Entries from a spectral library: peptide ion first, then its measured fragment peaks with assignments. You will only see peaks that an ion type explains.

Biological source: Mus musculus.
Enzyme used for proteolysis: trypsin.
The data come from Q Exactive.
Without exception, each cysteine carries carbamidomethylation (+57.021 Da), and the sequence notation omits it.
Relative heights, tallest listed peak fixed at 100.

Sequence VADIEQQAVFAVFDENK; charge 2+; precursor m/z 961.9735
171.113 17 b2
201.123 32 int DI-CO
229.118 19 int DI
261.155 23 y2
286.140 100 b3
371.227 36 a4
390.198 20 y3
399.224 20 b4
429.194 25 int ADIE
505.225 36 y4
528.272 19 b5
652.295 89 y5
656.323 21 b6
751.360 51 y6
784.386 26 b7
822.393 39 y7
855.421 31 b8
969.462 82 y8
1068.531 69 y9
1139.569 73 y10
1250.585 18 y11-NH3
1267.628 31 y11
1378.645 19 y12-NH3
1395.692 38 y12
Probability: 99%